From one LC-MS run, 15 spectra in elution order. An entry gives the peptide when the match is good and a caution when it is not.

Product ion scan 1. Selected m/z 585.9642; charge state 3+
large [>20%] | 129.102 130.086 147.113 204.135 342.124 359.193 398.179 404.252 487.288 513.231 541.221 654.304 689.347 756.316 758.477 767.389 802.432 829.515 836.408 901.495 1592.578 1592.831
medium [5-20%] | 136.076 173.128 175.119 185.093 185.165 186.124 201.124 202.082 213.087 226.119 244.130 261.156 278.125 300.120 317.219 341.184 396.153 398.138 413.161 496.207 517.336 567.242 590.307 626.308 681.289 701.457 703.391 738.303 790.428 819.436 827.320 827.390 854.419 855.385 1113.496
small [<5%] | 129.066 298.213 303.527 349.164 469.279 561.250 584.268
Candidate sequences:
* PDSNVAN[Deamidated]GVVLSDKPDK	90%
Modified residues: deamidation on N7
Matched intensity: 52%
Measured neutral mass: 1754.871 Da
Residues whose order the peaks leave open: P1-D2, N4-V5, N7-G8, S12-D13, P15-D16
Peak labels: 147.113 -> y1, 359.193 -> y3, 487.288 -> y4, 689.347 -> y6, 802.432 -> y7, 901.495 -> y8, 213.087 -> b2, 300.120 -> b3, 513.231 -> b5, 584.268 -> b6, 756.316 -> b8, 855.385 -> b9, 129.102 -> y1-H2O, 130.086 -> y1-NH3, 244.130 -> y2-H2O, 341.184 -> y3-H2O, 469.279 -> y4-H2O, 396.153 -> b4-H2O, 496.207 -> b5-NH3, 567.242 -> b6-NH3, 681.289 -> b7-H2O, 738.303 -> b8-H2O, 185.093 -> a2, 827.390 -> a9, 173.128 -> internal-LS-CO, 201.124 -> internal-LS, 202.082 -> internal-SN

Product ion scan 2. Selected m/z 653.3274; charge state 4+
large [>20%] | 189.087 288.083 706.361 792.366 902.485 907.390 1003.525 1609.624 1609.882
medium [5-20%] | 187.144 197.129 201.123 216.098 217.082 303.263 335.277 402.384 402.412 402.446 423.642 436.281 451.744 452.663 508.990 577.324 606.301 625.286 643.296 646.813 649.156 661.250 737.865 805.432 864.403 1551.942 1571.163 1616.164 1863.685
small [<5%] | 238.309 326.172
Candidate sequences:
* SEPPATTEESVKN[Deamidated]HVTPVESETIK	55%
* SEPPATTEESVKNHVTPVESETIK picked at isotope +1	35%
Measured neutral mass: 2609.280 Da
Peak labels under the best match: 577.324 -> y5, 706.361 -> y6, 805.432 -> y7, 902.485 -> y8, 451.744 -> y8++, 1003.525 -> y9, 217.082 -> b2, 189.087 -> a2, 326.172 -> internal-PVE, 643.296 -> internal-PVESET

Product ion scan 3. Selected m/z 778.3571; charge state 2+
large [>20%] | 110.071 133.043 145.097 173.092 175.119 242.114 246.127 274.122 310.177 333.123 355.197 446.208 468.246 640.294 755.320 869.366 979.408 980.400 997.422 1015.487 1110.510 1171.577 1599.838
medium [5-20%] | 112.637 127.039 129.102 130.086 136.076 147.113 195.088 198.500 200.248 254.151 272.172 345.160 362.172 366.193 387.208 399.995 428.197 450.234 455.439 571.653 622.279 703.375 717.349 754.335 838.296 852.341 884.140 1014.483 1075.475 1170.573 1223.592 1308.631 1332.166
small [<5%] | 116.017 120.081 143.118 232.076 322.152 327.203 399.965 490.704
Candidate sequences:
* TAC[Carbamidomethyl]LIQNN[Deamidated]GDGTYK	98%
Modified residues: carbamidomethylation on C3 and deamidation on N8
Matched intensity: 62%
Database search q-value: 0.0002
Measured neutral mass: 1554.700 Da
Residues whose order the peaks leave open: T1-A2, G9-D10, G11-T12
Peak labels: 147.113 -> y1, 310.177 -> y2, 468.246 -> y4, 640.294 -> y6, 755.320 -> y7, 869.366 -> y8, 997.422 -> y9, 1110.510 -> y10, 1223.592 -> y11, 173.092 -> b2, 333.123 -> b3, 446.208 -> b4, 129.102 -> y1-H2O, 130.086 -> y1-NH3, 450.234 -> y4-H2O, 622.279 -> y6-H2O, 852.341 -> y8-NH3, 979.408 -> y9-H2O, 980.400 -> y9-NH3, 490.704 -> y9-NH3++, 428.197 -> b4-H2O, 145.097 -> a2, 232.076 -> internal-AC[Carbamidomethyl], 246.127 -> internal-C[Carbamidomethyl]L-CO, 274.122 -> internal-C[Carbamidomethyl]L, 345.160 -> internal-AC[Carbamidomethyl]L, 387.208 -> internal-C[Carbamidomethyl]LI, 133.043 -> imm(C(cam)), 136.076 -> imm(Y)

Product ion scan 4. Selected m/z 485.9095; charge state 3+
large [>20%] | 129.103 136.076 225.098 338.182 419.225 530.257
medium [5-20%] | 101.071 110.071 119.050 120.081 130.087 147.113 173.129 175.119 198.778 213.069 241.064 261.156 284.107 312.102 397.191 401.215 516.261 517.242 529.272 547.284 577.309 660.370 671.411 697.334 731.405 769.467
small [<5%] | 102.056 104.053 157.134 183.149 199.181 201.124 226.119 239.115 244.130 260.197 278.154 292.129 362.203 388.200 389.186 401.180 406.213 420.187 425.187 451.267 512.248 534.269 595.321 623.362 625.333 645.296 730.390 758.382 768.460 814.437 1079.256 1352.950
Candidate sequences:
* SHIISGYYQQMK picked at isotope +1	99%
Modified residues: none
Matched intensity: 55%
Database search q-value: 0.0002
Measured neutral mass: 1454.707 Da (M+1 peak)
Residues whose order the peaks leave open: S1-H2, S5-G6
Peak labels: 147.113 -> y1, 278.154 -> y2, 406.213 -> y3, 534.269 -> y4, 697.334 -> y5, 225.098 -> b2, 338.182 -> b3, 451.267 -> b4, 595.321 -> b6, 758.382 -> b7, 129.103 -> y1-H2O, 130.087 -> y1-NH3, 388.200 -> y3-H2O, 389.186 -> y3-NH3, 516.261 -> y4-H2O, 517.242 -> y4-NH3, 577.309 -> b6-H2O, 730.390 -> a7, 173.129 -> internal-IS-CO, 201.124 -> internal-IS, 292.129 -> internal-YQ, 420.187 -> internal-YQQ, 101.071 -> imm(Q), 104.053 -> imm(M), 110.071 -> imm(H), 136.076 -> imm(Y)

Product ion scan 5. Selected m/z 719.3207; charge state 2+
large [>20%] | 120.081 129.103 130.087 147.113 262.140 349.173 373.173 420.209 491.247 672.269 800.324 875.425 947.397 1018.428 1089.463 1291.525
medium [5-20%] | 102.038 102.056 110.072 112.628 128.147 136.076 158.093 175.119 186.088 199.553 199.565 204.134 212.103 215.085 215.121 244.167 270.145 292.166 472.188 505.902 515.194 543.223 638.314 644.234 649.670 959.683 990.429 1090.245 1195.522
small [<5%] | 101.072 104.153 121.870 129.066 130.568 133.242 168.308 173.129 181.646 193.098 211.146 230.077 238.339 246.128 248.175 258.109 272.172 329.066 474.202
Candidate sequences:
* M[Oxidation]IND[Dehydrated]AEQFAASDK	50%
Measured neutral mass: 1436.627 Da
Peak labels: 147.113 -> y1, 262.140 -> y2, 349.173 -> y3, 420.209 -> y4, 491.247 -> y5, 638.314 -> y6, 472.188 -> b4, 543.223 -> b5, 672.269 -> b6, 800.324 -> b7, 947.397 -> b8, 1018.428 -> b9, 1089.463 -> b10, 1291.525 -> b12, 129.103 -> y1-H2O, 130.087 -> y1-NH3, 258.109 -> internal-EQ, 101.072 -> imm(Q), 102.056 -> imm(E), 120.081 -> imm(F)

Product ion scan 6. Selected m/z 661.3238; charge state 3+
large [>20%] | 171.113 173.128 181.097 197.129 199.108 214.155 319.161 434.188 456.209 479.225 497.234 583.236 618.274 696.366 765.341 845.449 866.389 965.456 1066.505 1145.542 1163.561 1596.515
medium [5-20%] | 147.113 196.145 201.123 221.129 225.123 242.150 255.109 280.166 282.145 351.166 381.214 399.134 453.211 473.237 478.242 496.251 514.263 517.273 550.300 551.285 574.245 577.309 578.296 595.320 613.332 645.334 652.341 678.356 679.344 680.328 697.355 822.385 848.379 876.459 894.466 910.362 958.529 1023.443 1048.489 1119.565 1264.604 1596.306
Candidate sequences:
* TDVHNNDNLISLQTSGPR picked at isotope +1	60%
* TDVHNNDN[Deamidated]LISLQTSGPR	5%
* TDVHNN[Deamidated]DNLISLQTSGPR	5%
Measured neutral mass: 1980.950 Da (M+1 peak)
Peak labels under the best match: 517.273 -> y5, 645.334 -> y6, 845.449 -> y8, 958.529 -> y9, 453.211 -> b4, 910.362 -> b8, 1023.443 -> b9

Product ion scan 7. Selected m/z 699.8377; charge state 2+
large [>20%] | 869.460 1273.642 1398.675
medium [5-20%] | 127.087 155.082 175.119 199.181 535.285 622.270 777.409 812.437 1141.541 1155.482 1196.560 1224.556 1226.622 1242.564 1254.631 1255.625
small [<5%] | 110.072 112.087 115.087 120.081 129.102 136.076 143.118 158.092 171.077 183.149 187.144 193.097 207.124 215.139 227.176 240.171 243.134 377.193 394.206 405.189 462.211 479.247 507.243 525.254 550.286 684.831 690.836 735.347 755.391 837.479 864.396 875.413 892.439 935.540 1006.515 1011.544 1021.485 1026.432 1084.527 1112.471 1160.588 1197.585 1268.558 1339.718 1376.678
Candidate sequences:
* LLEEDLEVSSSR with a sodium ion in place of a proton (+21.982 Da) (unlocalised)	90%
Measured neutral mass: 1397.661 Da
Peak labels: 175.119 -> y1, 535.285 -> y5, 777.409 -> y7, 892.439 -> y8, 1021.485 -> y9, 227.176 -> b2, 507.243 -> b4, 622.270 -> b5, 735.347 -> b6, 864.396 -> b7, 1224.556 -> b11, 158.092 -> y1-NH3, 875.413 -> y8-NH3, 1155.482 -> y10-NH3, 1268.558 -> y11-NH3, 199.181 -> a2, 479.247 -> a4, 1196.560 -> a11, 690.836 -> prec-H2O++, 1398.675 -> prec, 112.087 -> imm(R-NH3)

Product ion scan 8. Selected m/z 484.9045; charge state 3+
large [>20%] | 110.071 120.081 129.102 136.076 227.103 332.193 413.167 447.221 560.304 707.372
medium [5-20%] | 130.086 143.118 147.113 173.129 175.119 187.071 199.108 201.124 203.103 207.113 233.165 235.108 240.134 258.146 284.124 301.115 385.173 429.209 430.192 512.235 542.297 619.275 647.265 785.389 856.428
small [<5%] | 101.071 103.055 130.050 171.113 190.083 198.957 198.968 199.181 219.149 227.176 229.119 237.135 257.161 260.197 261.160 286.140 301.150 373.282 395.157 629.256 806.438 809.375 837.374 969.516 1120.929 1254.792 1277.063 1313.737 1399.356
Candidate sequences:
* YAPEGEVFLN[Deamidated]GQK	99%
Modified residues: deamidation on N10
Matched intensity: 80%
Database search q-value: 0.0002
Measured neutral mass: 1451.692 Da
Residues whose order the peaks leave open: Y1-A2, P3-E6, G11-Q12
Peak labels: 147.113 -> y1, 332.193 -> y3, 447.221 -> y4, 560.304 -> y5, 707.372 -> y6, 806.438 -> y7, 235.108 -> b2, 647.265 -> b6, 129.102 -> y1-H2O, 130.086 -> y1-NH3, 257.161 -> y2-H2O, 258.146 -> y2-NH3, 429.209 -> y4-H2O, 430.192 -> y4-NH3, 629.256 -> b6-H2O, 207.113 -> a2, 619.275 -> a6, 187.071 -> internal-EG, 199.108 -> internal-PE-CO, 201.124 -> internal-EV-CO, 227.103 -> internal-PE, 229.119 -> internal-EV, 233.165 -> internal-FL-CO, 261.160 -> internal-FL, 284.124 -> internal-PEG, 286.140 -> internal-GEV, 301.115 -> internal-N[Deamidated]GQ, 413.167 -> internal-PEGE, 512.235 -> internal-PEGEV, 101.071 -> imm(Q), 120.081 -> imm(F), 136.076 -> imm(Y)

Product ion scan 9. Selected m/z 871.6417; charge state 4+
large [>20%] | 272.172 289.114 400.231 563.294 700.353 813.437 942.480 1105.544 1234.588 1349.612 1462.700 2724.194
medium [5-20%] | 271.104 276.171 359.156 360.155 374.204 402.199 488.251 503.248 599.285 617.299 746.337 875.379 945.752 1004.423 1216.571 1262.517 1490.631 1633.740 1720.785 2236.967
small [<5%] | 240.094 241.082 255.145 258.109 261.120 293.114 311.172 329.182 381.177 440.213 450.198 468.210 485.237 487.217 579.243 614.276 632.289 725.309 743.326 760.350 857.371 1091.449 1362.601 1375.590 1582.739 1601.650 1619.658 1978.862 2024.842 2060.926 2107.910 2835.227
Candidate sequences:
* SSNLTEQPDFKEEEESGNLDEC[Carbamidomethyl]EIHYQPR picked at isotope +3	85%
Modified residues: carbamidomethylation on C22
Matched intensity: 54%
Measured neutral mass: 3482.538 Da (M+3 peak)
Residues whose order the peaks leave open: S1-N3, D9-C22, P28-R29
Peak labels: 272.172 -> y2, 400.231 -> y3, 563.294 -> y4, 700.353 -> y5, 813.437 -> y6, 942.480 -> y7, 875.379 -> y21+++, 289.114 -> b3, 402.199 -> b4, 503.248 -> b5, 632.289 -> b6, 760.350 -> b7, 255.145 -> y2-NH3, 271.104 -> b3-H2O, 485.237 -> b5-H2O, 614.276 -> b6-H2O, 743.326 -> b7-NH3, 261.120 -> a3, 374.204 -> a4, 258.109 -> internal-EQ, 276.171 -> internal-FK, 311.172 -> internal-NLT-H2O, 329.182 -> internal-NLT, 359.156 -> internal-TEQ, 360.155 -> internal-PDF, 488.251 -> internal-PDFK, 746.337 -> internal-PDFKEE

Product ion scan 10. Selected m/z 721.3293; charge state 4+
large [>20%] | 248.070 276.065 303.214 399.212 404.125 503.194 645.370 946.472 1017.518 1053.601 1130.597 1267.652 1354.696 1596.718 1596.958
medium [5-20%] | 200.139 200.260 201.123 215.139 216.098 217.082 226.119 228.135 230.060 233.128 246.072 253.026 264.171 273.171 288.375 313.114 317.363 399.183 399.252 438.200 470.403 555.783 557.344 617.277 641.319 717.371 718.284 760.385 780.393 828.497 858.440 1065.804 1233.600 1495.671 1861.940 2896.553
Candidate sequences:
* N[Deamidated]C[Carbamidomethyl]QVIAC[Carbamidomethyl]STDSQYSHLAWDNLDRK	90%
Modified residues: deamidation on N1, carbamidomethylation on C2 and carbamidomethylation on C7
Matched intensity: 53%
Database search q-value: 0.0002
Measured neutral mass: 2881.288 Da
Residues whose order the peaks leave open: N1-C2, I5-Y13, W18-D19, N20-D22, R23-K24
Peak labels: 303.214 -> y2, 645.370 -> y5, 946.472 -> y7, 1017.518 -> y8, 1130.597 -> y9, 1267.652 -> y10, 1354.696 -> y11, 276.065 -> b2, 404.125 -> b3, 503.194 -> b4, 248.070 -> a2, 200.139 -> internal-QV-CO, 216.098 -> internal-SQ, 217.082 -> internal-TD, 228.135 -> internal-QV

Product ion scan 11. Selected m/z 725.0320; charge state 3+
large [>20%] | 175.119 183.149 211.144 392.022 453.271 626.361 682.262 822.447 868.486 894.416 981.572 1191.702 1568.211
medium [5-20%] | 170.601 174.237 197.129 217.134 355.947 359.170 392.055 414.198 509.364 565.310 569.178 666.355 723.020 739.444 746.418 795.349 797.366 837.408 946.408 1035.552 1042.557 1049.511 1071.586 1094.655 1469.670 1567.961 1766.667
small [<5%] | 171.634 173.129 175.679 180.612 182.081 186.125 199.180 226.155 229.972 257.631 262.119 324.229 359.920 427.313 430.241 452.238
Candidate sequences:
* C[Carbamidomethyl]SSN[Ammonia-loss]HIIVPFNVGVTGYVAR	35%
Measured neutral mass: 2172.074 Da
Peak labels: 175.119 -> y1, 565.310 -> y5, 666.355 -> y6, 822.447 -> y8, 1035.552 -> y10, 746.418 -> y14++, 569.178 -> b5, 682.262 -> b6, 795.349 -> b7, 894.416 -> b8, 359.170 -> internal-PFN

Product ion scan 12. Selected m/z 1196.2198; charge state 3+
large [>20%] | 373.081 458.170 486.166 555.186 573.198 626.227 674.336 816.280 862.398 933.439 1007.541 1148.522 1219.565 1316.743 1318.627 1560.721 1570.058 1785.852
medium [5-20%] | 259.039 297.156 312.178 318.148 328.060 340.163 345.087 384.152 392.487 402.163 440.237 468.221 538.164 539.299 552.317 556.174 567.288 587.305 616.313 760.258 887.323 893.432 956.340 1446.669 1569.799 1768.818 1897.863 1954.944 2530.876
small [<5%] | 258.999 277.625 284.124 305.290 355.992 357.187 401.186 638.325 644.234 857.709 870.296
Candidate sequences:
* C[Pyro-carbamidomethyl]DNLSADGASVIGLQM[Oxidation]GLPQNQVASQAGMSFGAHR	75%
Measured neutral mass: 3585.638 Da
Peak labels: 312.178 -> y2, 440.237 -> y4, 587.305 -> y5, 674.336 -> y6, 862.398 -> y8, 933.439 -> y9, 1148.522 -> y11, 1219.565 -> y12, 1318.627 -> y13, 1560.721 -> y15, 1785.852 -> y17, 893.432 -> y17++, 259.039 -> b2, 373.081 -> b3, 486.166 -> b4, 573.198 -> b5, 644.234 -> b6, 816.280 -> b8, 887.323 -> b9, 1768.818 -> y17-NH3, 555.186 -> b5-H2O, 556.174 -> b5-NH3, 626.227 -> b6-H2O, 870.296 -> b9-NH3, 956.340 -> b10-H2O, 345.087 -> a3, 458.170 -> a4, 318.148 -> internal-M[Oxidation]GL, 340.163 -> internal-PQN, 468.221 -> internal-PQNQ, 567.288 -> internal-PQNQV, 638.325 -> internal-PQNQVA

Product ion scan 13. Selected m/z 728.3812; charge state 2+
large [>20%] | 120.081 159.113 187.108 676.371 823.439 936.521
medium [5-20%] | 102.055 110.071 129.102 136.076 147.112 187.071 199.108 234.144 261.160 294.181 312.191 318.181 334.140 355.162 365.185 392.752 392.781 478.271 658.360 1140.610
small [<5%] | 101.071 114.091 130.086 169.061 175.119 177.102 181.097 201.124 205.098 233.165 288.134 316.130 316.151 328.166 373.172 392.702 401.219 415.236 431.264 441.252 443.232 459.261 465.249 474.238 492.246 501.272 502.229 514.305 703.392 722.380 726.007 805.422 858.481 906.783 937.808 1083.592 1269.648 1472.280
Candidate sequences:
* SVEGFLFPTIMSK	75%
Measured neutral mass: 1454.748 Da
Peak labels: 147.112 -> y1, 234.144 -> y2, 365.185 -> y3, 478.271 -> y4, 676.371 -> y6, 823.439 -> y7, 936.521 -> y8, 1083.592 -> y9, 1140.610 -> y10, 1269.648 -> y11, 187.108 -> b2, 316.151 -> b3, 373.172 -> b4, 129.102 -> y1-H2O, 130.086 -> y1-NH3, 658.360 -> y6-H2O, 805.422 -> y7-H2O, 355.162 -> b4-H2O, 502.229 -> b5-H2O, 159.113 -> a2, 169.061 -> internal-EG-H2O, 177.102 -> internal-GF-CO, 181.097 -> internal-PT-H2O, 187.071 -> internal-EG, 199.108 -> internal-PT, 205.098 -> internal-GF, 233.165 -> internal-FL-CO, 261.160 -> internal-FL, 294.181 -> internal-PTI-H2O, 312.191 -> internal-PTI, 316.130 -> internal-EGF-H2O, 318.181 -> internal-GFL, 334.140 -> internal-EGF, 443.232 -> internal-PTIM, 459.261 -> internal-LFPT, 465.249 -> internal-GFLF, 102.055 -> imm(E), 120.081 -> imm(F)

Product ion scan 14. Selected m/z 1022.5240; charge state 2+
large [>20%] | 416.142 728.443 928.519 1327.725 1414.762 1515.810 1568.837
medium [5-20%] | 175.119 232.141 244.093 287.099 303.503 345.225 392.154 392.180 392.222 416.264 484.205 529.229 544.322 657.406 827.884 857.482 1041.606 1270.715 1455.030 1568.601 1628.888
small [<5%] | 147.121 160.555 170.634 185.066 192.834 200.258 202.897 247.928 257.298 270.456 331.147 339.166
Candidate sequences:
* N[Deamidated]GNELTSGTQLAEALQAIGR	85%
* NGN[Deamidated]ELTSGTQLAEALQAIGR	10%
Modified residues: deamidation on N1
Matched intensity: 73%
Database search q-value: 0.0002
Measured neutral mass: 2043.033 Da
Residues whose order the peaks leave open: N1-N3, T9-Q10
Peak labels under the best match: 175.119 -> y1, 232.141 -> y2, 345.225 -> y3, 416.264 -> y4, 544.322 -> y5, 657.406 -> y6, 728.443 -> y7, 857.482 -> y8, 928.519 -> y9, 1041.606 -> y10, 1270.715 -> y12, 1327.725 -> y13, 1414.762 -> y14, 1515.810 -> y15, 1628.888 -> y16, 287.099 -> b3, 416.142 -> b4, 529.229 -> b5, 244.093 -> internal-NE

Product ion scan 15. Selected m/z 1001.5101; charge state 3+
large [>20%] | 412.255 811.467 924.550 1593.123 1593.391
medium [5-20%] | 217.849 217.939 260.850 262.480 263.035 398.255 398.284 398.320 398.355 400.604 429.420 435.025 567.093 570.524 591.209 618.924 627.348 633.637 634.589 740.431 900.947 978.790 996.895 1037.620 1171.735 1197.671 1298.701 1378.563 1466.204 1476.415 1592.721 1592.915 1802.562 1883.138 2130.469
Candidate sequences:
* EGSSEFELGNQEIGLLTC[Carbamidomethyl]IIAISQPPAK picked at isotope +1	55%
* EGSSEFELGN[Deamidated]QEIGLLTC[Carbamidomethyl]IIAISQPPAK	25%
* EGSSEFELGNQ[Deamidated]EIGLLTC[Carbamidomethyl]IIAISQPPAK	5%
Measured neutral mass: 3001.508 Da (M+1 peak)
Peak labels under the best match: 412.255 -> y4, 627.348 -> y6, 740.431 -> y7, 811.467 -> y8, 924.550 -> y9, 1197.671 -> y11, 1298.701 -> y12

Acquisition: Taxonomy: Schistosoma mansoni. Enzyme: trypsin.